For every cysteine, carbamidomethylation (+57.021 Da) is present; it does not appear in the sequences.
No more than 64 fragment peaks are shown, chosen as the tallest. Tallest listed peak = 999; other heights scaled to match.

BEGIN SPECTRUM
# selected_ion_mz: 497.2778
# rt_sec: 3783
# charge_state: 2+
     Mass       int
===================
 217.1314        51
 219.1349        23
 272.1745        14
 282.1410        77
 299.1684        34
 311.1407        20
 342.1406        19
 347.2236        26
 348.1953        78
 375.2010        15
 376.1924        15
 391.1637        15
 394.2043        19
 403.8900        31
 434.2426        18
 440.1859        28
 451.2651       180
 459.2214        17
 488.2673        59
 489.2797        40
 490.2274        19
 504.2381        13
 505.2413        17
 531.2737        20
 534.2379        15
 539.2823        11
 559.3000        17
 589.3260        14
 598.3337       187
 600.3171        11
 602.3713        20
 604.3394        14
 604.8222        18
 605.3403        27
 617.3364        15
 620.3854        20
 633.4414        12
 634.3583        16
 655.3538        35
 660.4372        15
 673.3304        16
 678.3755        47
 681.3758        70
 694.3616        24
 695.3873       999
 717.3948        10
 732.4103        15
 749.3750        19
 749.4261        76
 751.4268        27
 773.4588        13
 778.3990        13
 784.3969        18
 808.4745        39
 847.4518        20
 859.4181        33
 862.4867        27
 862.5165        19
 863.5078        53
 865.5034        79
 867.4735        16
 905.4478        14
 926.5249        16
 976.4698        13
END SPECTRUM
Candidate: QGIPFYLR (99%)
PTMs: none | Molecular formula: C48H72N12O11 | Calculated monoisotopic mass: 992.5444 Da | Precursor error: -3.3 ppm | Cleavages seen: 5 of 7 | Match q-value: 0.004 | Source protein: Glucose-6-phosphate 1-dehydrogenase (zwf, A0A1J7C3Z2) | Protein positions: 338-345 | Precursor neutral mass: 992.541 Da | Cleavage: one end was not made by the enzyme | Stretches of unproven order: Y6-R8
Matched peaks:
ion	m/z
b3-NH3	282.1410
b3	299.1684
int(FY)	311.1407
y5^2	348.1953
y3-NH3	434.2426
y3	451.2651
prec-H2O^2	488.2673
y4	598.3337
y5	695.3873
y6	808.4745
y7	865.5034

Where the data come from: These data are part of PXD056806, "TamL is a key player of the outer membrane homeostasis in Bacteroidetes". Organism of origin: Flavobacterium johnsoniae. Proteolytic enzyme: trypsin. What were the spectra measured on? timsTOF Pro.